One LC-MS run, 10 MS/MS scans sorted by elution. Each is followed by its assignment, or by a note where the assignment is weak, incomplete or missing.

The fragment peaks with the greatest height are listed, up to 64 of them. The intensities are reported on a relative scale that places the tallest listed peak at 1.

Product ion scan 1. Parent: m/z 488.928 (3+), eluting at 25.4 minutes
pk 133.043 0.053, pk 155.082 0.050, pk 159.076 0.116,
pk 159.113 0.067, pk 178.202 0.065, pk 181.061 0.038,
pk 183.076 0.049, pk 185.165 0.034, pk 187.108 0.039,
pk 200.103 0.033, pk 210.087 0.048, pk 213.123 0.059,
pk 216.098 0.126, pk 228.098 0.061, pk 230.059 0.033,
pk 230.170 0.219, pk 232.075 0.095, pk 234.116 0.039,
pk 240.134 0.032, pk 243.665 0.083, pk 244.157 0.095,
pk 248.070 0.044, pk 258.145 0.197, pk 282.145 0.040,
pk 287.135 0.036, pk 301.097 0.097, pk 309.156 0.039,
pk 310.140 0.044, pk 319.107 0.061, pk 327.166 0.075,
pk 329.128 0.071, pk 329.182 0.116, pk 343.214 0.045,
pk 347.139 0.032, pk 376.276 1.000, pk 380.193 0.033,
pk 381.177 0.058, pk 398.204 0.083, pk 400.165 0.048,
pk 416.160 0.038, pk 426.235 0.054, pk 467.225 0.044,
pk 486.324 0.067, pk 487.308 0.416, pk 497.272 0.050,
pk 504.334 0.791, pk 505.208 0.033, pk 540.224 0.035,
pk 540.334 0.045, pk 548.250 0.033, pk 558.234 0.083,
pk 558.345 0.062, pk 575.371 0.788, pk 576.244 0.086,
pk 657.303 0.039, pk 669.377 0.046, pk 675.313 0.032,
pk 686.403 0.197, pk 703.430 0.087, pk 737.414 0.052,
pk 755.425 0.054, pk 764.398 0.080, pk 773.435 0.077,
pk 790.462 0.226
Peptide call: TGVAC[+57.0215]SVSQAQK[+229.1629]
Match probability: 99%
Modifications: carbamidomethylation on C5 and a TMT 6/10/11-plex tag on K12
Formula: C57[13C]4H106N17[15N]O21S
Theoretical neutral mass: 1463.7605 Da
Intensity explained: 78%
Fragment assignments: immonium C(cam) (133.043) | b2 (159.076) | int SV-28 (159.113) | int SV (187.108) | int QA (200.103) | int SQ (216.098) | int C[+57.0215]S-18 (230.059) | tag ion (230.170) | int AC[+57.0215] (232.075) | b3-18 (240.134) | y2-17(2+) (244.157) | int C[+57.0215]S (248.070) | b3 (258.145) | int SQA (287.135) | int AC[+57.0215]S-18 (301.097) | int AC[+57.0215]S (319.107) | int C[+57.0215]SV-18 (329.128) | b4 (329.182) | int C[+57.0215]SV (347.139) | y1 (376.276) | y2-18 (486.324) | y2-17 (487.308) | y2 (504.334) | a6 (548.250) | b6-18 (558.234) | y3-17 (558.345) | y3 (575.371) | b6 (576.244) | b7-18 (657.303) | b7 (675.313) | y4-17 (686.403) | y4 (703.430) | y5-17 (773.435) | y5 (790.462)

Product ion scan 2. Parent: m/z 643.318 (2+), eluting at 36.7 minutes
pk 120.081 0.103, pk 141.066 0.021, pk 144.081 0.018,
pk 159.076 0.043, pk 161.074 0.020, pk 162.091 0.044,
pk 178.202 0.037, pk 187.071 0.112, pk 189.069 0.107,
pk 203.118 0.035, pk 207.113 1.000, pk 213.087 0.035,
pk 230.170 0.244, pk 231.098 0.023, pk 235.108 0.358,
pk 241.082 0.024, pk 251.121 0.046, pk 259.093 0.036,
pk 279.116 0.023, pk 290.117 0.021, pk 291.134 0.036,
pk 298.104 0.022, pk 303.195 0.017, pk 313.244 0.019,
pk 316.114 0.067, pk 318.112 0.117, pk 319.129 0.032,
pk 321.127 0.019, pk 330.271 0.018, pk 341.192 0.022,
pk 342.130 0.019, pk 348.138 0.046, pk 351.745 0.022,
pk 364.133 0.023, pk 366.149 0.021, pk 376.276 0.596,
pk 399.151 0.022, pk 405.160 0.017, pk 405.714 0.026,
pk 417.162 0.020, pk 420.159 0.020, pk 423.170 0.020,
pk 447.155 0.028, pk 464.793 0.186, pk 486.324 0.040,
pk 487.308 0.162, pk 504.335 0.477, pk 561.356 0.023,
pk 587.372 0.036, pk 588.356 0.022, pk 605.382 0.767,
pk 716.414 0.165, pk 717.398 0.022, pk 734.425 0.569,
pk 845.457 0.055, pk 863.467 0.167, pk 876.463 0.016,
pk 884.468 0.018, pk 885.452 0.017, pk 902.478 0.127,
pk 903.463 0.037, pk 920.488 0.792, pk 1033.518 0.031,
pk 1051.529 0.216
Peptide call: SFMGEETQK[+229.1629]
Match probability: 99%
Modifications: a TMT 6/10/11-plex tag on K9
Formula: C52[13C]4H89N12[15N]O19S
Theoretical neutral mass: 1284.6223 Da
Intensity explained: 90%
Fragment assignments: immonium F (120.081) | int GE-28 (159.076) | int MG-28 (161.074) | int GE (187.071) | int MG (189.069) | a2 (207.113) | int ET-18 (213.087) | tag ion (230.170) | int ET (231.098) | b2 (235.108) | int EE-18 (241.082) | int FM-28 (251.121) | int EE (259.093) | int FM (279.116) | int GEE-18 (298.104) | int GEE (316.114) | int MGE (318.112) | b3-18 (348.138) | b3 (366.149) | y1 (376.276) | b4-18 (405.160) | int GEET (417.162) | b4 (423.170) | int MGEE (447.155) | y2-18 (486.324) | y2-17 (487.308) | y2 (504.335) | y3-18 (587.372) | y3-17 (588.356) | y3 (605.382) | y4-18 (716.414) | y4-17 (717.398) | y4 (734.425) | y5-18 (845.457) | y5 (863.467) | y6-18 (902.478) | y6-17 (903.463) | y6 (920.488) | y7-18 (1033.518) | y7 (1051.529)

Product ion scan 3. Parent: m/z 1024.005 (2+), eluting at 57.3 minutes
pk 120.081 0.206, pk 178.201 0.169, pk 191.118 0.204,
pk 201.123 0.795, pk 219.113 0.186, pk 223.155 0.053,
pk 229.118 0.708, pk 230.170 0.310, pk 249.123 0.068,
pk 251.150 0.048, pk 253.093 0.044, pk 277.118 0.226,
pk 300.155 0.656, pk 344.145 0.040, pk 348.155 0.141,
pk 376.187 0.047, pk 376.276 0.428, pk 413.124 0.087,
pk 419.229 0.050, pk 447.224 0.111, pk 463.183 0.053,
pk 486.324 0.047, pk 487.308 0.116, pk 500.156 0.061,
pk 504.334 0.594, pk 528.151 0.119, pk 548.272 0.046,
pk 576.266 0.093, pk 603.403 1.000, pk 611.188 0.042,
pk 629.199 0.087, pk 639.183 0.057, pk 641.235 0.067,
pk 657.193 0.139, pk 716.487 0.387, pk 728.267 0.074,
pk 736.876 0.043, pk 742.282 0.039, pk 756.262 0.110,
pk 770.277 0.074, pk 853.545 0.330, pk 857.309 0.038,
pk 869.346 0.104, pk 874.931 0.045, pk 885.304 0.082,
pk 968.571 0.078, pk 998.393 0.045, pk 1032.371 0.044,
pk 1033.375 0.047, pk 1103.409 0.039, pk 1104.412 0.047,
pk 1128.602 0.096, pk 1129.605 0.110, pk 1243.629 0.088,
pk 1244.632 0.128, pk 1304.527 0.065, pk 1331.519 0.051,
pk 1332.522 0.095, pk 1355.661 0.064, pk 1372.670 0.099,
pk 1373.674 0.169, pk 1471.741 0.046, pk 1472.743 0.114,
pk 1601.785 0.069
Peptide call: DIAFEVEDC[+57.0215]DHIVQK[+229.1629]
Match probability: 99%
Modifications: carbamidomethylation on C9 and a TMT 6/10/11-plex tag on K15
Formula: C86[13C]4H140N21[15N]O30S
Theoretical neutral mass: 2045.9931 Da
Intensity explained: 79%
Fragment assignments: immonium F (120.081) | int AF-28 (191.118) | a2 (201.123) | int AF (219.113) | int HI-28 (223.155) | b2 (229.118) | tag ion (230.170) | int FE-28 (249.123) | int HI (251.150) | int DH (253.093) | int FE (277.118) | b3 (300.155) | int VED (344.145) | int AFE (348.155) | int FEV (376.187) | y1 (376.276) | int C[+57.0215]DH (413.124) | a4 (419.229) | b4 (447.224) | y2-18 (486.324) | y2-17 (487.308) | y2 (504.334) | int DC[+57.0215]DH (528.151) | a5 (548.272) | b5 (576.266) | y3 (603.403) | y4 (716.487) | y5 (853.545) | y6 (968.571) | y7 (1128.602) | y7+i (1129.605) | y8 (1243.629) | y8+i (1244.632) | b11 (1331.519) | y9 (1372.670) | y10 (1471.741)

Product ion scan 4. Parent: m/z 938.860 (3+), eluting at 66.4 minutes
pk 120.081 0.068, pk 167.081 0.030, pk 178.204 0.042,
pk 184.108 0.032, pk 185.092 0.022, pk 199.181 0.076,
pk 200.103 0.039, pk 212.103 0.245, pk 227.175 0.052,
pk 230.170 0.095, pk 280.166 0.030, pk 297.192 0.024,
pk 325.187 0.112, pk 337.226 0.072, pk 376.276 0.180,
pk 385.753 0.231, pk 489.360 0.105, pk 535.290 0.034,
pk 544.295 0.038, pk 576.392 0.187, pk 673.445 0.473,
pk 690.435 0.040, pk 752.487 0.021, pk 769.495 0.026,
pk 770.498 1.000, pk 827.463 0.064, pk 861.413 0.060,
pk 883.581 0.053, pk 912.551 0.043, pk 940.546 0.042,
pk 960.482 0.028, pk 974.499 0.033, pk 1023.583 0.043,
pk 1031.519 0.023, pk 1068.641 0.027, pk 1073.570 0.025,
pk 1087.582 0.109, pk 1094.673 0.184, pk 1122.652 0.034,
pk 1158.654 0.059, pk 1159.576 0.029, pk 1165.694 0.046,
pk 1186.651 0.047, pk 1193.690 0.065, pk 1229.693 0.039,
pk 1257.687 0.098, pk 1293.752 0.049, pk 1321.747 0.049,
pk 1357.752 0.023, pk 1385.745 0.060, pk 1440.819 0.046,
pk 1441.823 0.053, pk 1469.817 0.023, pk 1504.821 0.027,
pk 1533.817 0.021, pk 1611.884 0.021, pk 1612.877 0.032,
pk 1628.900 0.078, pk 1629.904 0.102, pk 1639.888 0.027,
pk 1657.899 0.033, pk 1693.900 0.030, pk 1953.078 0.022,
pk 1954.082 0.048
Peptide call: LLTIDRDLM[+15.9949]VAQFSTPNLPPSLK[+229.1629]
Match probability: 99%
Modifications: oxidation on M9 and a TMT 6/10/11-plex tag on K23
Formula: C124[13C]4H213N30[15N]O37S
Theoretical neutral mass: 2813.5564 Da
Intensity explained: 81%
Fragment assignments: immonium F (120.081) | int PS-18 (167.081) | int PN-28 (184.108) | int PS (185.092) | a2 (199.181) | int AQ (200.103) | int PN (212.103) | b2 (227.175) | tag ion (230.170) | int PNL (325.187) | y4(2+) (337.226) | y1 (376.276) | y5(2+) (385.753) | y2 (489.360) | b9-18(2+) (535.290) | b9(2+) (544.295) | y3 (576.392) | y4 (673.445) | y5-18 (752.487) | y5 (770.498) | b7 (827.463) | y6 (883.581) | a8 (912.551) | b8 (940.546) | b9-64 (1023.583) | b9 (1087.582) | y8 (1094.673) | b10-64 (1122.652) | a10 (1158.654) | b10 (1186.651) | b11-64 (1193.690) | a11 (1229.693) | b11 (1257.687) | b12-64 (1321.747) | a12 (1357.752) | b12 (1385.745) | y13-17 (1611.884) | y13-17+i (1612.877)

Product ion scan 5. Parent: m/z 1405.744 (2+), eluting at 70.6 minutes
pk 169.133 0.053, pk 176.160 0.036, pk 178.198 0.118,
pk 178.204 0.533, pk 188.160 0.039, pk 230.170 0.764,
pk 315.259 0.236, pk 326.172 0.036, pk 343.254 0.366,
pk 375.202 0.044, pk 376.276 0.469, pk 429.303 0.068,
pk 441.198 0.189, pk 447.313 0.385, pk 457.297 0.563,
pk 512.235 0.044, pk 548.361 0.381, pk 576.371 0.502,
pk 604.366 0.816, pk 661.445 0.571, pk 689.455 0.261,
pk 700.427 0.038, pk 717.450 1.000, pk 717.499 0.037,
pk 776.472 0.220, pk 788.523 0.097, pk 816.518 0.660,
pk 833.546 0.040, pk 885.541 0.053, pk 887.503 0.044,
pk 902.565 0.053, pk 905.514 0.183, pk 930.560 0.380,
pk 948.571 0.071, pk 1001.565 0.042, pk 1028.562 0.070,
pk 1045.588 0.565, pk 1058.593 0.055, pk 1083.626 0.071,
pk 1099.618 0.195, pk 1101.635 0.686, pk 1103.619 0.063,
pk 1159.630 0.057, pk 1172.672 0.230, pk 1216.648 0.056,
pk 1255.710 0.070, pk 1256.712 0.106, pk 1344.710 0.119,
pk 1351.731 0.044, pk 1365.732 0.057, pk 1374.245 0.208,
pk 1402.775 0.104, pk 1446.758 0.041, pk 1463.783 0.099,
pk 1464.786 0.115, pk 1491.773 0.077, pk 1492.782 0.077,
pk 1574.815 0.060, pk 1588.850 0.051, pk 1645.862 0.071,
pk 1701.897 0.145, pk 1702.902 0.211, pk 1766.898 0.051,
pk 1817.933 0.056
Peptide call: [+229.1629]-INFLVNN[+0.9840]GGGQFM[+15.9949]APVEDITAK[+229.1629]
Match probability: 99%
Modifications: a TMT 6/10/11-plex tag on the N-terminus, deamidation on N7, oxidation on M13 and a TMT 6/10/11-plex tag on K22
Formula: C120[13C]8H202N28[15N]2O38S
Theoretical neutral mass: 2809.4726 Da
Intensity explained: 86%
Fragment assignments: tag ion (230.170) | a1 (315.259) | int PVE (326.172) | b1 (343.254) | int NFL (375.202) | y1 (376.276) | a2 (429.303) | int PVED (441.198) | y2 (447.313) | b2 (457.297) | y3 (548.361) | a3 (576.371) | b3 (604.366) | y4 (661.445) | a4 (689.455) | b4-17 (700.427) | b4 (717.450) | y5 (776.472) | a5 (788.523) | b5 (816.518) | y6-18 (887.503) | a6 (902.565) | y6 (905.514) | b6 (930.560) | b7-17 (1028.562) | b7 (1045.588) | y8-18 (1083.626) | y8 (1101.635) | b9 (1159.630) | y9 (1172.672) | b10 (1216.648) | y10-64 (1255.710) | y10-64+i (1256.712) | b11 (1344.710) | y11-64 (1402.775) | a12 (1463.783) | a12+i (1464.786) | b12 (1491.773) | b12+i (1492.782) | b13-64 (1574.815) | b14-64 (1645.862) | y15-64 (1701.897) | y15-64+i (1702.902)

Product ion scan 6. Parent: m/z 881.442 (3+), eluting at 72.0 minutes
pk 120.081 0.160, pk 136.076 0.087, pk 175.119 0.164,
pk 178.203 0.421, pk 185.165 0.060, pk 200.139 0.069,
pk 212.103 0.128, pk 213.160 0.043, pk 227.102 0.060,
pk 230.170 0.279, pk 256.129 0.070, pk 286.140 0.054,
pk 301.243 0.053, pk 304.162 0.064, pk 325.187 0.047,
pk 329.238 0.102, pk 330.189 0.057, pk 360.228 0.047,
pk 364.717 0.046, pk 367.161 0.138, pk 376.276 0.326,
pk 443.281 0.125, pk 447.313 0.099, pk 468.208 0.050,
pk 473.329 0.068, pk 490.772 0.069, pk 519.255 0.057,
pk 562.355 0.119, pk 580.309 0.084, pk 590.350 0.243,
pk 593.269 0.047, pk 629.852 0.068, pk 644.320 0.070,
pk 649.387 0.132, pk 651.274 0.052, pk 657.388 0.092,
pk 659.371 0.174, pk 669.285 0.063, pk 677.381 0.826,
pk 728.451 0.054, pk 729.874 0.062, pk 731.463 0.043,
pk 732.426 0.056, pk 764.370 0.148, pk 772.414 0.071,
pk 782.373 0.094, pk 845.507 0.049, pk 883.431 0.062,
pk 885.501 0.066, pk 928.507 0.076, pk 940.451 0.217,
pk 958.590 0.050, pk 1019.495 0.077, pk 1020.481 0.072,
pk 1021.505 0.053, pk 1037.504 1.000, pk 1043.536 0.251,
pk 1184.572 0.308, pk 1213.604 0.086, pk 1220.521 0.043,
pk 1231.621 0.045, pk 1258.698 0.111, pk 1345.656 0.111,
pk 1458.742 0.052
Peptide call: [+229.1629]-VNFSPPGDTSNLFPGTW[+15.9949]YLER
Match probability: 75%
Fragment assignments: immonium F (120.081) | immonium Y (136.076) | y1 (175.119) | tag ion (230.170) | int PGT (256.129) | a1 (301.243) | y2 (304.162) | b1 (329.238) | int PPGD (367.161) | b2 (443.281) | int PPGDT (468.208) | y8(2+) (519.255) | a3 (562.355) | y4 (580.309) | b3 (590.350) | a4 (649.387) | b4-18 (659.371) | b4 (677.381) | y5-18 (764.370) | y6 (883.431) | b7 (928.507) | y7 (940.451) | y8-18 (1019.495) | y8-17 (1020.481) | y8 (1037.504) | b8 (1043.536) | y9 (1184.572) | b10-18 (1213.604) | b10 (1231.621) | b11 (1345.656) | b12 (1458.742)

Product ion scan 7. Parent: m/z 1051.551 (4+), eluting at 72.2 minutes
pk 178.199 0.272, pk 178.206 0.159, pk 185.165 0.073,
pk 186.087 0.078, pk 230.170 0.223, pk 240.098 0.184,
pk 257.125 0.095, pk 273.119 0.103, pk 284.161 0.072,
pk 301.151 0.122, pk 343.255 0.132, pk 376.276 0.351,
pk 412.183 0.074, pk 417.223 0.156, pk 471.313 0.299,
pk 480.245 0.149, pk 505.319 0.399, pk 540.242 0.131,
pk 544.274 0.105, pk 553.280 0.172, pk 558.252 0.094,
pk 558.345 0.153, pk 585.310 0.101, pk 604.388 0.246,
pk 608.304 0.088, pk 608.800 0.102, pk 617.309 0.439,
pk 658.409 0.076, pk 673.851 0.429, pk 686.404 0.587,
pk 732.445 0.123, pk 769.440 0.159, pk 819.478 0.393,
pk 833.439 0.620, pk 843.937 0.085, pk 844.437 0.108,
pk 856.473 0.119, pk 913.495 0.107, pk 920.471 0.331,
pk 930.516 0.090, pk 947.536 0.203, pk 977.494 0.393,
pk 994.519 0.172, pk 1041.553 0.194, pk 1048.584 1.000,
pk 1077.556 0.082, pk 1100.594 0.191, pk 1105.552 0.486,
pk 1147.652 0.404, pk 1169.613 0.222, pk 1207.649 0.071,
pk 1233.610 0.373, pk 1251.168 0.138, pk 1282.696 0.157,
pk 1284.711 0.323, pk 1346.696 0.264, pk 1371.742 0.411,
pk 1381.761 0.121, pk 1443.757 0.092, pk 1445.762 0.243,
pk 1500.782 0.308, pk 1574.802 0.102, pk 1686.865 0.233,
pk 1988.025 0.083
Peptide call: [+229.1629]-LQSQM[+15.9949]SGQQLVEQSNVVLSTLWESHVTQSQVEK[+229.1629] via the M+1 peak
Match probability: 90%
Not ruled out: [+229.1629]-LQSQM[+15.9949]SGQQLVEQSN[+0.9840]VVLSTLWESHVTQSQVEK[+229.1629], 10%
Modifications: a TMT 6/10/11-plex tag on the N-terminus, oxidation on M5 and a TMT 6/10/11-plex tag on K33
Formula: C175[13C]8H299N47[15N]2O61S
Theoretical neutral mass: 4201.1731 Da
Intensity explained: 78%
Fragment assignments for the first candidate: int GQ (186.087) | tag ion (230.170) | int QQ (257.125) | int SGQ (273.119) | int SNV (301.151) | b1 (343.255) | y1 (376.276) | b2 (471.313) | y2 (505.319) | b3 (558.345) | y3 (604.388) | a4 (658.409) | b4 (686.404) | y4 (732.445) | b5-64 (769.440) | y5 (819.478) | b5 (833.439) | y12(2+) (843.937) | y12(2+)+i (844.437) | b6-64 (856.473) | b7-64 (913.495) | b6 (920.471) | y6-17 (930.516) | y6 (947.536) | b7 (977.494) | y15(2+) (994.519) | b8-64 (1041.553) | y7 (1048.584) | a8 (1077.556) | y17(2+) (1100.594) | b8 (1105.552) | y8 (1147.652) | b9-64 (1169.613) | b9 (1233.610) | b10-64 (1282.696) | y9 (1284.711) | b10 (1346.696) | y10 (1371.742) | b11-64 (1381.761) | b11 (1445.762) | y11 (1500.782) | b12 (1574.802) | y12 (1686.865) | y15 (1988.025)

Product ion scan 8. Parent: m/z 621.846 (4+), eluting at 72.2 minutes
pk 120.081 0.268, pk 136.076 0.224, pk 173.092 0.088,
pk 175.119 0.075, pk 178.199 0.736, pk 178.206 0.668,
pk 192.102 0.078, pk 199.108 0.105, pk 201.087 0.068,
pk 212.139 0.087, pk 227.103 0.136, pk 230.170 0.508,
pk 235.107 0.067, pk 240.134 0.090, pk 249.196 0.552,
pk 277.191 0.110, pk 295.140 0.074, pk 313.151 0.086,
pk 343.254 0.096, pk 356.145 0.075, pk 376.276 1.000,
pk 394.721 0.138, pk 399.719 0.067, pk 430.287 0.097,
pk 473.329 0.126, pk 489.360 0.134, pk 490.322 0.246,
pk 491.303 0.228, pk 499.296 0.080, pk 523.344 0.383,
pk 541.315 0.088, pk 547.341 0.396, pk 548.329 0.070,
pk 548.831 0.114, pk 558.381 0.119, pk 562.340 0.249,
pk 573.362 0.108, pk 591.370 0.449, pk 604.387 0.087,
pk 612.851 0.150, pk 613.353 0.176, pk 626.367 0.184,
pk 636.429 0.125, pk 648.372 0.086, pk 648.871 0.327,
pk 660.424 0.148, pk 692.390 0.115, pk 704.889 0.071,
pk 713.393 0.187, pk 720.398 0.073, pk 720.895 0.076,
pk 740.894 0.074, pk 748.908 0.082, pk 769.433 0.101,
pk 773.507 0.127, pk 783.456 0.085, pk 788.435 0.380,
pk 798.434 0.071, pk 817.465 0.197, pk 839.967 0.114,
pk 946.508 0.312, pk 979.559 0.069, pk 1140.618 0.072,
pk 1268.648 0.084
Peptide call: [+229.1629]-IFTPEELEAEVGRYPFK[+229.1629] via the M+1 peak
Match probability: 99%
Modifications: a TMT 6/10/11-plex tag on the N-terminus and a TMT 6/10/11-plex tag on K17
Formula: C111[13C]8H181N23[15N]2O32
Theoretical neutral mass: 2482.3514 Da
Intensity explained: 43%
Fragment assignments: immonium F (120.081) | immonium Y (136.076) | tag ion (230.170) | b1 (343.254) | int PEE (356.145) | y1 (376.276) | b2 (490.322) | y2 (523.344) | y7(2+) (548.329) | y7(2+)+i (548.831) | b3-18 (573.362) | b3 (591.370) | y8(2+) (612.851) | y8(2+)+i (613.353) | y9(2+) (648.372) | y9(2+)+i (648.871) | y11(2+) (769.433) | y4 (783.456) | b5 (817.465) | b6 (946.508) | y6-17 (979.559)

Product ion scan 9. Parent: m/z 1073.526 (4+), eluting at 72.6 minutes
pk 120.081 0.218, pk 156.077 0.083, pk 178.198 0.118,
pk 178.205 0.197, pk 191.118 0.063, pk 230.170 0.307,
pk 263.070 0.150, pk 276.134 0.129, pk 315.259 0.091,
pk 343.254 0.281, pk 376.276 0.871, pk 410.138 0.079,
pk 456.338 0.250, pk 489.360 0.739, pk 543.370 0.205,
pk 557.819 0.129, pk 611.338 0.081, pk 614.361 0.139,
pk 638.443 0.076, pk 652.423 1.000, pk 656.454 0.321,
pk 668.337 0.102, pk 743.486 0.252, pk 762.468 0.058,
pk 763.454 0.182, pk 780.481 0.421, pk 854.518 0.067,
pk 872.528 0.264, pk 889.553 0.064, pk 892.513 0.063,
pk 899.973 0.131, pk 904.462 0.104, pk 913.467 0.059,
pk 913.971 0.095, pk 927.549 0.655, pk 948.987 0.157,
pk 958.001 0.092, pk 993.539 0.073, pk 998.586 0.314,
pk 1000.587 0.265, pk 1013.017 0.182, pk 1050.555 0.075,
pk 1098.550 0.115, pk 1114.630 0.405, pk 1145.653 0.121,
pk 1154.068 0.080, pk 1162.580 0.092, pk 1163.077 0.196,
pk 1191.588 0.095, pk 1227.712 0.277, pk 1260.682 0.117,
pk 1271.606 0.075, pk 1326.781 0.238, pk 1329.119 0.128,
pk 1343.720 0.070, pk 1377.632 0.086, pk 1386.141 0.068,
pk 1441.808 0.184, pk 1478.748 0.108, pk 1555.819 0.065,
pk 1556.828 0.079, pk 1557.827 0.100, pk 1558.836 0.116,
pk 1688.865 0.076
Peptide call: [+229.1629]-LISLSEQNLVDC[+57.0215]SHAQGNQGC[+57.0215]N[+0.9840]GGLM[+15.9949]DFAFQYIK[+229.1629] via the M+1 peak
Match probability: 60%
Not ruled out: [+229.1629]-LISLSEQNLVDC[+57.0215]SHAQGNQGC[+57.0215]NGGLM[+15.9949]DFAFQYIK[+229.1629] via the M+2 peak, 15%; [+229.1629]-LISLSEQNLVDC[+57.0215]SHAQGNQ[+0.9840]GC[+57.0215]NGGLM[+15.9949]DFAFQYIK[+229.1629] via the M+1 peak, 10%
Fragment assignments for the first candidate: immonium F (120.081) | tag ion (230.170) | int M[+15.9949]D (263.070) | int FQ (276.134) | a1 (315.259) | b1 (343.254) | y1 (376.276) | int M[+15.9949]DF (410.138) | b2 (456.338) | y2 (489.360) | b3 (543.370) | b4-18 (638.443) | y3 (652.423) | b4 (656.454) | b5 (743.486) | y4-18 (762.468) | y4-17 (763.454) | y4 (780.481) | b6-18 (854.518) | b6 (872.528) | b14-18(2+) (904.462) | b14(2+) (913.467) | b14(2+)+i (913.971) | y5 (927.549) | b15(2+) (948.987) | y6 (998.586) | b7 (1000.587) | b16(2+) (1013.017) | b18(2+) (1098.550) | b8 (1114.630) | y7 (1145.653) | b19-17(2+) (1154.068) | b19(2+) (1162.580) | b19(2+)+i (1163.077) | b9 (1227.712) | y8 (1260.682) | b10 (1326.781) | y9-64 (1343.720) | b11 (1441.808) | b13 (1688.865)

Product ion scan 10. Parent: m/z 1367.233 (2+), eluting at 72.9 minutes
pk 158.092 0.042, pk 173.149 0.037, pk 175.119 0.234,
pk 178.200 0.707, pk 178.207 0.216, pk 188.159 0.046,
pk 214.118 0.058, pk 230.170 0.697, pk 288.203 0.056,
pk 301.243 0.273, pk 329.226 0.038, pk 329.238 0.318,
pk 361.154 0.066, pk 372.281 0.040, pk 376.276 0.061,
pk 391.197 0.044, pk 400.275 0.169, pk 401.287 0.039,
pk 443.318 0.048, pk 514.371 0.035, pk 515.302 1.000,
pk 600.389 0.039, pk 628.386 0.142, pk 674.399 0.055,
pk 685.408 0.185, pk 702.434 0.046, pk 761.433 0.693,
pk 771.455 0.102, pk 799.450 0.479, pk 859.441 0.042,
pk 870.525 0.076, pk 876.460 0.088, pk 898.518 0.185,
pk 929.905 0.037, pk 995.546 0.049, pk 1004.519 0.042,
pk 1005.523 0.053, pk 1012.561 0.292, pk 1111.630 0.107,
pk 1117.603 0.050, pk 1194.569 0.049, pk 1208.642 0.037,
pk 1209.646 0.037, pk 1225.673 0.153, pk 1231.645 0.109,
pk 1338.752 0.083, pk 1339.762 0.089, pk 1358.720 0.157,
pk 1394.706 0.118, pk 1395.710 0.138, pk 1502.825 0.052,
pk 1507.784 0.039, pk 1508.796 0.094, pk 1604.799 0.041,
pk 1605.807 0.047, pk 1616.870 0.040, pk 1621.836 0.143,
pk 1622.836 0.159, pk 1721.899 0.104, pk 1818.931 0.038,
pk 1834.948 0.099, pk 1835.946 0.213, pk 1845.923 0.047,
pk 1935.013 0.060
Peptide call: [+229.1629]-VADLGNVNVNLYNLQDSC[+57.0215]LLIR via the M+1 peak
Match probability: 99%
Modifications: a TMT 6/10/11-plex tag on the N-terminus and carbamidomethylation on C18
Formula: C116[13C]4H199N32[15N]O37S
Theoretical neutral mass: 2731.4530 Da
Intensity explained: 80%
Fragment assignments: y1-17 (158.092) | y1 (175.119) | int NV (214.118) | tag ion (230.170) | y2 (288.203) | a1 (301.243) | b1 (329.238) | int SC[+57.0215]L (361.154) | a2 (372.281) | int NLY (391.197) | b2 (400.275) | y3 (401.287) | y4 (514.371) | b3 (515.302) | a4 (600.389) | b4 (628.386) | y5 (674.399) | b5 (685.408) | y6 (761.433) | a6 (771.455) | b6 (799.450) | y7-17 (859.441) | a7 (870.525) | y7 (876.460) | b7 (898.518) | y8 (1004.519) | y8+i (1005.523) | b8 (1012.561) | b9 (1111.630) | y9 (1117.603) | b10-17 (1208.642) | b10-17+i (1209.646) | b10 (1225.673) | y10 (1231.645) | b11 (1338.752) | b11+i (1339.762) | y11 (1394.706) | y11+i (1395.710) | y12 (1507.784) | y12+i (1508.796) | y13-17 (1604.799) | y13-17+i (1605.807) | y13 (1621.836) | y13+i (1622.836) | y15 (1834.948) | y15+i (1835.946)

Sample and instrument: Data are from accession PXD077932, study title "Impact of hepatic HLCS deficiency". This one is from Mus musculus. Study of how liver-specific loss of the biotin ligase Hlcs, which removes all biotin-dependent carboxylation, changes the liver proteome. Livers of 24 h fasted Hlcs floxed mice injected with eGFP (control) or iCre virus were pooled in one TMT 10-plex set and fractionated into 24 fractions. Liver lysed in 8 M urea/TEAB, digested with LysC and trypsin, TMT 10-plex labelled, basic pH reverse-phase fractionation into 24 fractions, each run 2 h on Easy nLC 1200 with Orbitrap Fusion Lumos, HCD MS2. The sample: run type: fraction series; material: liver; genotype: Hlcs floxed; time: 24 h fasted; tmt mix: eGFP-injected control and iCre-injected Hlcs liver knockout; fraction: 9. The digest was prepared with trypsin. Data were collected with HCD fragmentation on Orbitrap Fusion Lumos.